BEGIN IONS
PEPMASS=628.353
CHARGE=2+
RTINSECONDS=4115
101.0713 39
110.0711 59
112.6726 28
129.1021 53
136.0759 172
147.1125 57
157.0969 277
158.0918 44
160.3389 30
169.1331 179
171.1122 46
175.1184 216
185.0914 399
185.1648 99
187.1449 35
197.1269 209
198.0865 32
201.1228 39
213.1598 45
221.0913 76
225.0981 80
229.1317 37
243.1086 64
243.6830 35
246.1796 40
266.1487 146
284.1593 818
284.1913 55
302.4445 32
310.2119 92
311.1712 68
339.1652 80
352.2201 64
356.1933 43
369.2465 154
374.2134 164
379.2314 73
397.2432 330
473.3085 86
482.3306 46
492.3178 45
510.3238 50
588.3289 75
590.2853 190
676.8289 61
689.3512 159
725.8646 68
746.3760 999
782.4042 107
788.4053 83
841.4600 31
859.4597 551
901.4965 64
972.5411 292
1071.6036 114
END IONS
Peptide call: SPVILGVSEGAAR
Match confidence: 0.99
Modified residues: none
Elemental formula: C54H94N16O18
Calculated monoisotopic mass: 1254.6932 Da
Backbone bonds with an ion: 8 of 12
Order not fixed by the main ion series: S1-P2, S8-E9, G10-A12
Explained peaks: 157.0969: a2, 158.0918: y1-NH3, 169.1331: int PV-CO, 171.1122: int LG, 175.1184: y1, 185.0914: b2, 185.1648: int VI-CO, 197.1269: int PV, 213.1598: int VI, 229.1317: y2-NH3, 266.1487: b3-H2O, 284.1593: b3, 310.2119: int PVI, 369.2465: a4, 374.2134: y4, 379.2314: b4-H2O, 397.2432: b4, 482.3306: a5, 492.3178: b5-H2O, 510.3238: b5, 590.2853: y6, 689.3512: y7, 746.3760: y8, 859.4597: y9, 972.5411: y10, 1071.6036: y11

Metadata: Digestion enzyme: trypsin. Fragment spectra were generated by HCD and measured on Q Exactive.